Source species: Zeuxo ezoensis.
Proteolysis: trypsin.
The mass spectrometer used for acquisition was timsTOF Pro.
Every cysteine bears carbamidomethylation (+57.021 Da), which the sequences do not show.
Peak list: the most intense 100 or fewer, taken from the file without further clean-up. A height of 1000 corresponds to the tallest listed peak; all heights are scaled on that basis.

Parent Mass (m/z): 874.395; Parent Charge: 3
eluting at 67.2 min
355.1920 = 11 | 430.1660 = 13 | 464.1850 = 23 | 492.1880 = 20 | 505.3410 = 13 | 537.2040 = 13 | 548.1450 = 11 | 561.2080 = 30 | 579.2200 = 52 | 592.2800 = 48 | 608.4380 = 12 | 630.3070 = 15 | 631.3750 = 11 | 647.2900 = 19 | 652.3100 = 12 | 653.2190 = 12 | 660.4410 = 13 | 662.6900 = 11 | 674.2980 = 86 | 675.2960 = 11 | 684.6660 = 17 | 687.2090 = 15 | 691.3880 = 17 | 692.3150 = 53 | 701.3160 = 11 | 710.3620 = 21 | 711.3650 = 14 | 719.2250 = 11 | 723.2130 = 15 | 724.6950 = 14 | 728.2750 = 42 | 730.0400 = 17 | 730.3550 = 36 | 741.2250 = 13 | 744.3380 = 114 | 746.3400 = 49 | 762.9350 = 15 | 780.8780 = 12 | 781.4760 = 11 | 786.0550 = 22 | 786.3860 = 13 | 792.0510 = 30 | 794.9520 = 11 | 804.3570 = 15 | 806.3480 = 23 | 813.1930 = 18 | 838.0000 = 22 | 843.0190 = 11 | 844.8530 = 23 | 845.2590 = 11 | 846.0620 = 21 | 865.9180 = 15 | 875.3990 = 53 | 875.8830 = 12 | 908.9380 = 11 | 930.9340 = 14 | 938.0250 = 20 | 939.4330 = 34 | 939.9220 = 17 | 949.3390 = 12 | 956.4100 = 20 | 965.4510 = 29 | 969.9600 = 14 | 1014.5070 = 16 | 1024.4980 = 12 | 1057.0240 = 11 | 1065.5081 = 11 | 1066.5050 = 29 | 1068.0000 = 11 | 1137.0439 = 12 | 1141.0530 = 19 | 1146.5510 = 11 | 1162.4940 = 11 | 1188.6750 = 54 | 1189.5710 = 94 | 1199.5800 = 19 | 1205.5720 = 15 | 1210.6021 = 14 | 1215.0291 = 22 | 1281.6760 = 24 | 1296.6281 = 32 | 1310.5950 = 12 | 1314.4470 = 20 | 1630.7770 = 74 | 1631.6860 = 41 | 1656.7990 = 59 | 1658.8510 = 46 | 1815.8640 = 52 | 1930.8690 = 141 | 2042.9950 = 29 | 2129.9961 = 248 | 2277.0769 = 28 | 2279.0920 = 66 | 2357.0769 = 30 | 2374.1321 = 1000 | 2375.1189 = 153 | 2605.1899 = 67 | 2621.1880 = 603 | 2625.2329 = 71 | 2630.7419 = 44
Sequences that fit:
  SCPFSLNCPVYIRAPDPPTGCGR, 99%
Modifications: only the fixed ones
Elemental formula: C112H173N33O34S3
Calculated mass: 2620.1985 Da
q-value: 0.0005
Observed mass: 2620.163 Da
Annotated peaks:
mz,ion
2374.1321,y21
2621.1880,prec
2129.9961,y19
2375.1189,y21 iso1
744.3380,y7
674.2980,b6-H2O
579.2200,b5
1815.8640,y16
592.2800,y11^2+
730.3550,y13^2+
939.4330,b16^2+
792.0510,y21^3+
561.2080,b5-H2O
2042.9950,y18
965.4510,y17^2+
2277.0769,y20
806.3480,b7
1215.0291,b22-H2O^2+
492.1880,b4
647.2900,y6
1065.5081,y19^2+
675.2960,b6-H2O iso1
1162.4940,b10